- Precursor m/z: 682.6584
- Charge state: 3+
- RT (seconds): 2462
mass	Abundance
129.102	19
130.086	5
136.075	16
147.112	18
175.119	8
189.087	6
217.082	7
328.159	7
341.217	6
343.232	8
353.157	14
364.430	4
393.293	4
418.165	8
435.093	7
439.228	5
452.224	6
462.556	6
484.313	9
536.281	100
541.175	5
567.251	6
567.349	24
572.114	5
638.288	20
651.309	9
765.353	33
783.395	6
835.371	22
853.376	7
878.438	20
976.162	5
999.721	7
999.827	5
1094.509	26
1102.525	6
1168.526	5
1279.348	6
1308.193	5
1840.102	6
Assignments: 175.119 (y1 +R); 439.228 (y3 +TY); 536.281 (y4 +P); 651.309 (y5 +D); 765.353 (y6 +N); 878.438 (y7 +L); 1094.509 (y9 +SE); 353.157 (b3 +TNH); 452.224 (b4 +V); 567.251 (b5 +D); 638.288 (b6 +A); 853.376 (b8 +QS); 1168.526 (b11 +VSE); 835.371 (b8-H2O); 189.087 (internal-SE-CO); 217.082 (internal-SE); 136.075 (imm(Y))
Ranked matches: {"TNHVDAQSVSELNDPTYR": 0.99}
Modified residues: none
Precursor mass error: +4.1 ppm
Protein's organism: Saccharomyces cerevisiae

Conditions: Taxon: Saccharomyces cerevisiae. Immunopurified OST complexes (Ost4-1D4 tag) digested by FASP with trypsin; for site occupancy, peptides deglycosylated with EndoH; C18 ZipTip desalting; nanoLC C18 on Q Exactive, HCD data-dependent MS/MS (400–2000 m/z for occupancy, 800–2000 m/z for glycoprofiling). Sample conditions: strain: BY4742 derivative; material: purified oligosaccharyltransferase complex; genotype: OST3 complex only (ost6 deletion, OST3 overexpression, OST4-1D4 tag); extract: tryptic peptides, EndoH deglycosylated. Proteins were proteolysed with trypsin. Fragmentation was carried out by HCD, with Q Exactive as the instrument.